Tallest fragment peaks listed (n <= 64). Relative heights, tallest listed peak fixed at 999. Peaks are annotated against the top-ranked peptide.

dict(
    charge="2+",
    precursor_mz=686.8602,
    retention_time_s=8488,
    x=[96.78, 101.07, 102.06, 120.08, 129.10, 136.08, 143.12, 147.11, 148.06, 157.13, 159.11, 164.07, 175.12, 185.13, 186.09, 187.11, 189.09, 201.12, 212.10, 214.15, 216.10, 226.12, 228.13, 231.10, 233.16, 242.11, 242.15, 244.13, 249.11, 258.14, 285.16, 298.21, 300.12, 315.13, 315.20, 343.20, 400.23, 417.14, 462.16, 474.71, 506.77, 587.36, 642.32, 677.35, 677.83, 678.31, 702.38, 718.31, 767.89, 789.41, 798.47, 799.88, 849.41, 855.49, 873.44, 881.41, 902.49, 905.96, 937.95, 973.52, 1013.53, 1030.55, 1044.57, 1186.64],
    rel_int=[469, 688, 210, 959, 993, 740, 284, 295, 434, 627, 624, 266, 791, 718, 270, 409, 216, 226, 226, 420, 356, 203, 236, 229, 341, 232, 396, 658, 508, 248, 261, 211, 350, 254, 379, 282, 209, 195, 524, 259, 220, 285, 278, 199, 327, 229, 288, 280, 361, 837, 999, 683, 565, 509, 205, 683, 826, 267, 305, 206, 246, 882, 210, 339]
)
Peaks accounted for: [(101.07, "a1"), (102.06, "imm E"), (129.10, "y1-H2O"), (147.11, "y1"), (186.09, "b2"), (258.14, "y2-H2O"), (315.13, "b3"), (462.16, "b4"), (798.47, "y7")]
What it could be:
1) [+57.0215]-AGEM[+15.9949]LPQALLEK: very weak, 35%
Measured neutral mass: 1371.706 Da

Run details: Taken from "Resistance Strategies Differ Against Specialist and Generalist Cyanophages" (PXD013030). Sample details: organism: Synechococcus; treatment: cyanophage infection. Digestion was done with trypsin. Instrument = Q Exactive; fragmentation = HCD.